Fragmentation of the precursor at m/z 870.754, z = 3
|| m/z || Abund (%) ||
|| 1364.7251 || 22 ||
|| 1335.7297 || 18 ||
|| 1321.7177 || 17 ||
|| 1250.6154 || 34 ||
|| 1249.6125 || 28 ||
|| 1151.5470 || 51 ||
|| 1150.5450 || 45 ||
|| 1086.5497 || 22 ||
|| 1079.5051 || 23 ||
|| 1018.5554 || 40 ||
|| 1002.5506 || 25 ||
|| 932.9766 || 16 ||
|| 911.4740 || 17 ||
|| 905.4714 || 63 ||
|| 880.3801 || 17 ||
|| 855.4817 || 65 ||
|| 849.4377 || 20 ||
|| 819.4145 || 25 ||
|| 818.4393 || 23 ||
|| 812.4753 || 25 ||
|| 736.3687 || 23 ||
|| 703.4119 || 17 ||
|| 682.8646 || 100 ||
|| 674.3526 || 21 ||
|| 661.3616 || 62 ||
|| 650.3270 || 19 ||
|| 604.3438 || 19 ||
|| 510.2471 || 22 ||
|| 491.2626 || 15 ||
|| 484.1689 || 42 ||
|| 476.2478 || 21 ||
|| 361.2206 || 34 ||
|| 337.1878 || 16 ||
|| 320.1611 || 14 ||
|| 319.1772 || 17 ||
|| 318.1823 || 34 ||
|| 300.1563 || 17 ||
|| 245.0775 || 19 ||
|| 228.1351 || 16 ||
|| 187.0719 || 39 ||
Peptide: EDADAMLNIASDPGAHFPQNAVK[+43.0058]R
How sure: 35%
Interpreted peaks: 245.0775: b2, 484.1689: b5-H2O, 510.2471: HFPQ internal, 674.3526: y12-NH3++, 682.8646: y12++, 819.4145: y15++, 855.4817: y7, 932.9766: y17++, 1002.5506: y8, 1364.7251: y12

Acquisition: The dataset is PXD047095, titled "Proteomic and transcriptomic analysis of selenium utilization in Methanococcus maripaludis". organism=Methanococcus maripaludis. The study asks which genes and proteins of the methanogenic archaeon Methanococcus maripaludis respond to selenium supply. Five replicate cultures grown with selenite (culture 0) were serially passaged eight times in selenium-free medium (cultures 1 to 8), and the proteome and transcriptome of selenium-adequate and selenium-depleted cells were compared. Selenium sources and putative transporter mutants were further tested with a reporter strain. Experimental condition: strain: JJ (DSM 2067); genome: CP026606; material: cells; medium: McSe medium. Cleavage enzyme: trypsin. Fragmentation by HCD; spectra measured on Q Exactive.